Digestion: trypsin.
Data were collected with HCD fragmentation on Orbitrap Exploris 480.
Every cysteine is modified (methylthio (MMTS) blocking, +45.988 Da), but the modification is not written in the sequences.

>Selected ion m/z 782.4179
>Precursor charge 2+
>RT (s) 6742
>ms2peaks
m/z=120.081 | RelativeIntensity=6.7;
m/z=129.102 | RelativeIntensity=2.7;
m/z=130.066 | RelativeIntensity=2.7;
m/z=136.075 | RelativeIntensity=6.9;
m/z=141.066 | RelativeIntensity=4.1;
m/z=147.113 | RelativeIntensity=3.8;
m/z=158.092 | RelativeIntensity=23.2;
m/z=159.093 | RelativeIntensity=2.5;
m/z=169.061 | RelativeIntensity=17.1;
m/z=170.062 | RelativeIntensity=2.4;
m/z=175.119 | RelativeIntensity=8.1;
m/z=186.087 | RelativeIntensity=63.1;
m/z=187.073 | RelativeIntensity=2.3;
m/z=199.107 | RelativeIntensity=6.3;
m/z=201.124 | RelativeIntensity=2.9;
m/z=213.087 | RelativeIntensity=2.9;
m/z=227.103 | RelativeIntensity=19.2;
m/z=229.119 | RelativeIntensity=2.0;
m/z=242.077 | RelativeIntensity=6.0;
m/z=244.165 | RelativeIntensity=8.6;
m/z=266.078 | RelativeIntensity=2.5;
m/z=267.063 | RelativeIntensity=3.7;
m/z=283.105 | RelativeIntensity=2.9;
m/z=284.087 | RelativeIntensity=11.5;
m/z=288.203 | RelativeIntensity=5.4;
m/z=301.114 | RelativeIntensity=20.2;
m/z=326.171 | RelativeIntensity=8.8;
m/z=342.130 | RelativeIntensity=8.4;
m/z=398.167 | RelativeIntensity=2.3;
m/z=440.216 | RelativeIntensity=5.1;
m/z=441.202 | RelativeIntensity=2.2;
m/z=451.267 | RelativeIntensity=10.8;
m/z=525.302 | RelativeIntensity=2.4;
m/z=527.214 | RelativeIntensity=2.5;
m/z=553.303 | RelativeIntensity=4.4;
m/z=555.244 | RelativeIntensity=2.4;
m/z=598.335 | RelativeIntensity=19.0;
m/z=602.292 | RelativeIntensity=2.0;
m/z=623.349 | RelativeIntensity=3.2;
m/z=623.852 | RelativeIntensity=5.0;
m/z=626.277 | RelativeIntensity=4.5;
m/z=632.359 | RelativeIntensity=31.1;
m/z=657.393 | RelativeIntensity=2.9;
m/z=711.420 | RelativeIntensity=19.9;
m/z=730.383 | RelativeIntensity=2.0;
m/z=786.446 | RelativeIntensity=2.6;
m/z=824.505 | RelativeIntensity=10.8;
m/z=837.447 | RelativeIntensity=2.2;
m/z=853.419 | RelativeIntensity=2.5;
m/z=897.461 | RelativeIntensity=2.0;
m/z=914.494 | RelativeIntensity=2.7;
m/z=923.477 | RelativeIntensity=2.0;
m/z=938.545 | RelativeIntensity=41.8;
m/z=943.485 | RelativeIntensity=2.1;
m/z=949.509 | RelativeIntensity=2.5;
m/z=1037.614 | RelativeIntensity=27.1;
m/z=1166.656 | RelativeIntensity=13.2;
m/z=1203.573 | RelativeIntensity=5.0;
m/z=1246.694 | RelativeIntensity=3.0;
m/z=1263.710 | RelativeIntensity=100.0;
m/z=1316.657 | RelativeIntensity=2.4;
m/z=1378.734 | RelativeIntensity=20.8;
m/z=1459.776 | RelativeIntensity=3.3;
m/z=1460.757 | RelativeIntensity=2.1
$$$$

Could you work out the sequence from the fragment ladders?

Given a precursor m/z of 782.4179 and a charge of 2+, the neutral mass equals 1562.821 Da.

y fragments, read from the C-terminus, starting with one water and one proton (19.018):
y1 175.119: +156.101 = R
y2 288.203: +113.084 = L/I
y3 451.267: +163.064 = Y
y4 598.335: +147.068 = F
y5 711.420: +113.085 = L/I
y6 824.505: +113.085 = L/I
y7 938.545: +114.040 = N
y8 1037.614: +99.069 = V
y9 1166.656: +129.042 = E
y10 1263.710: +97.054 = P
y11 1378.734: +115.024 = D
Mass difference, last y ion to MH+: 185.09 = possibly A + N, or G + Q

b series, reading in from the N-terminus, initial value a proton (1.007):
b2 186.087: +185.080 = possibly A + N, or G + Q
b3 301.114: +115.027 = D
b4 398.167: +97.053 = P
b5 527.214: +129.047 = E
b6 626.277: +99.063 = V

Result: [gap 185.080]DPEVNLLFYLR, incomplete where a mass is shown. L = Leu or Ile.

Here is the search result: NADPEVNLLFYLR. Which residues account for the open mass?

Gap 185.080 -> NA (185.080)
Calculated mass 1562.809 Da; observed 1562.821 Da.

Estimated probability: 99%
Fragment ions:
120.081,imm(F)
136.075,imm(Y)
158.092,a2
169.061,b2-NH3
170.062,b2-NH3 iso1
175.119,y1
186.087,b2
187.073,int(AD)
199.107,int(PE-CO)
201.124,int(EV-CO)
213.087,int(DP)
227.103,int(PE)
229.119,int(EV)
283.105,b3-H2O
284.087,b3-NH3
288.203,y2
301.114,b3
326.171,int(PEV)
342.130,int(DPE)
398.167,b4
440.216,int(PEVN)
451.267,y3
527.214,b5
598.335,y4
623.349,y10-H2O²⁺
623.852,y10-NH3²⁺
626.277,b6
632.359,y10²⁺
711.420,y5
824.505,y6
938.545,y7
1037.614,y8
1166.656,y9
1246.694,y10-NH3
1263.710,y10
1378.734,y11